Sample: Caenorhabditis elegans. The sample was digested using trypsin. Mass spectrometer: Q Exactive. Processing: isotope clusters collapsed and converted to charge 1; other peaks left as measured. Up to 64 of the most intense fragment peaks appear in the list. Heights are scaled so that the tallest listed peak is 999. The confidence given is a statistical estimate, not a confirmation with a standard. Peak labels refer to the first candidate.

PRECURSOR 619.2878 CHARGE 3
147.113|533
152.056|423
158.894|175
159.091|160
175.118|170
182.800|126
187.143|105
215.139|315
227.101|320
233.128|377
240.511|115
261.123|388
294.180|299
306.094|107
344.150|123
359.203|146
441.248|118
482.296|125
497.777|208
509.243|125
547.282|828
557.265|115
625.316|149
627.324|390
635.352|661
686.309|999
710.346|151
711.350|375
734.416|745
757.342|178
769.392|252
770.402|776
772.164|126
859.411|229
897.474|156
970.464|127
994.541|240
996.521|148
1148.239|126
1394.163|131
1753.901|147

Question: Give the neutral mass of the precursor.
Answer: Subtract 1.00728 from the m/z and multiply the result by 3: 1854.842 Da.

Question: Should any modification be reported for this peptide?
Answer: No reportable modification.

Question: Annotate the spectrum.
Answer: 147.113 [y1 +K], 294.180 [y2 +F], 441.248 [y3 +F], 627.324 [y4 +W], 970.464 [y7 +DDI], 557.265 [b5], 686.309 [b6 +E], 757.342 [b7 +A], 159.091 [Imm-W]

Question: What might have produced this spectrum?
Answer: RPTSDEAEDDIWFFK (99%)

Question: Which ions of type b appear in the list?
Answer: b5, b6 and b7.

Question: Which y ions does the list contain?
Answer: y1, y2, y3, y4 and y7.